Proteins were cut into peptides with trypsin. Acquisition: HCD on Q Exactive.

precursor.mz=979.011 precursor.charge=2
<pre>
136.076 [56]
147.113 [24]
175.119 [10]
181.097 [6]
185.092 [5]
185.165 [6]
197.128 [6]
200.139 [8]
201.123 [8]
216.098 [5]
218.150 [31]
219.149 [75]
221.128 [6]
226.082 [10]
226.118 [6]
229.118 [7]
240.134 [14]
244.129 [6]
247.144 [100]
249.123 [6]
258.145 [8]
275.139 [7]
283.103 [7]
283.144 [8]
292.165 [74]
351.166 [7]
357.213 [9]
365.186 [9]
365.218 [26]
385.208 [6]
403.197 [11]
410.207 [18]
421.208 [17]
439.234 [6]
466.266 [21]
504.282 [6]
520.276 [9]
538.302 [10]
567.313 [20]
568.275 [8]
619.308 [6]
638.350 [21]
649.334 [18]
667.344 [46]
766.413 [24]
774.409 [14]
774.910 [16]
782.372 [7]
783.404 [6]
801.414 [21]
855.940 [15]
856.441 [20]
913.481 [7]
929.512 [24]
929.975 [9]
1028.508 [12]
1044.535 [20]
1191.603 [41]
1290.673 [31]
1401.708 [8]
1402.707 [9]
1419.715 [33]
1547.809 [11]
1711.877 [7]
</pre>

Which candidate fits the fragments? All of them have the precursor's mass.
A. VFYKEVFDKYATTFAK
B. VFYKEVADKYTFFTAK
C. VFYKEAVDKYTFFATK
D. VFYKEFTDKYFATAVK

A, peptide VFYKEVFDKYATTFAK. b and y ions matched to peaks: 22 for A, 14 for B, 11 for C and 10 for D.

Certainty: confident
Marked peaks: y1 = 147.113, y2 = 218.150, y3 = 365.218, y4 = 466.266, y5 = 567.313, y6 = 638.350, y7 = 801.414, y8 = 929.512, y9 = 1044.535, y10 = 1191.603, y11 = 1290.673, y12 = 1419.715, y13 = 1547.809, y13++ = 774.409, y14++ = 855.940, b2 = 247.144, b3 = 410.207, b4 = 538.302, b5 = 667.344, b6 = 766.413, b7 = 913.481, b8 = 1028.508, y2-H2O = 200.139, y2-NH3 = 201.123, y7-H2O = 783.404, y12-H2O = 1401.708, b5-H2O = 649.334, a2 = 219.149, TF-CO internal = 221.128, EV internal = 229.118, KE-H2O internal = 240.134, DK internal = 244.129, TF internal = 249.123, KE internal = 258.145, YK internal = 292.165, KEV internal = 357.213, YKE-H2O internal = 403.197, YKE internal = 421.208, FYK internal = 439.234, KEVF internal = 504.282, YKEV internal = 520.276, FYKE internal = 568.275, imm. Y = 136.076, y13++ isotope = 774.910, y14++ isotope = 856.441, y12-H2O isotope = 1402.707